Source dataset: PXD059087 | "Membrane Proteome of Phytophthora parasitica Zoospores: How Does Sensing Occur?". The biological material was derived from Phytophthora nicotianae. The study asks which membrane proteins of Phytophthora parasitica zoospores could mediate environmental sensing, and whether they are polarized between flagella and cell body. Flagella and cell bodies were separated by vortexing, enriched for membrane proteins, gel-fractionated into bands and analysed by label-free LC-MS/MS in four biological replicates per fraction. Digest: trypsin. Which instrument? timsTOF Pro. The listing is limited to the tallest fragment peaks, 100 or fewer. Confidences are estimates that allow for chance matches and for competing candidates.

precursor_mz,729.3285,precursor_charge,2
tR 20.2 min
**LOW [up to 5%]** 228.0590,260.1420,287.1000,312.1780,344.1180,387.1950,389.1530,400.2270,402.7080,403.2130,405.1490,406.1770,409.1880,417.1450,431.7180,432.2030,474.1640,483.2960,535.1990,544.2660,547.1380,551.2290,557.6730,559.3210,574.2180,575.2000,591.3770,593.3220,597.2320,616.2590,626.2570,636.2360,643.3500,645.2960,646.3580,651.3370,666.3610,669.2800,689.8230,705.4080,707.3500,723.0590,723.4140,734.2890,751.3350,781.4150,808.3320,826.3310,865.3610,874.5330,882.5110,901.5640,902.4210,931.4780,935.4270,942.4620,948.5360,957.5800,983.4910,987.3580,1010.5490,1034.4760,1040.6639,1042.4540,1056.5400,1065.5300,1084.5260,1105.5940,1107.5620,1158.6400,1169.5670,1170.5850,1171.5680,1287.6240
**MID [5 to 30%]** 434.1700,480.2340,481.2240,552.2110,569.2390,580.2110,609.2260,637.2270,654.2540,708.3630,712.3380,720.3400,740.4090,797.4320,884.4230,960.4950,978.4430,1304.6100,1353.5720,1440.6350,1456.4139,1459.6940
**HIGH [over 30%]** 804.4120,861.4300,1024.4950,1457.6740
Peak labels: y(3) = 409.1880 | y(4) = 480.2340 | y(5) = 593.3220 | y(7) = 707.3500 | y(8) = 804.4120 | y(8)^2+ = 402.7080 | y(9) = 861.4300 | y(10) = 1024.4950 | y(11) = 1171.5680 | b(3) = 287.1000 | b(4) = 434.1700 | b(5) = 597.2320 | b(6) = 654.2540 | b(8) = 808.3320 | b(9) = 865.3610 | b(10) = 978.4430 | y(8)-CH4SO = 740.4090 | y(9)-CH4SO = 797.4320 | y(10)-CH4SO = 960.4950 | y(11)-CH4SO = 1107.5620 | b(4)-NH3 = 417.1450 | b(5)-NH3 = 580.2110 | b(6)-H2O = 636.2360 | b(6)-NH3 = 637.2270 | b(7)-NH3 = 734.2890 | a(4) = 406.1770 | a(5) = 569.2390 | a(6) = 626.2570 | precursor-H2O^2+ = 720.3400
First choice: NGDFYGPGGIASM[Oxidation]R - 0.99
Mods: oxidation on M13 | Elemental formula: C62H92N18O21S | Precursor mass error: +1.3 ppm | Bond coverage: 9 of 13 | Observed mass: 1456.642 Da | Order not shown by the fragments: N1-D3, S12-R14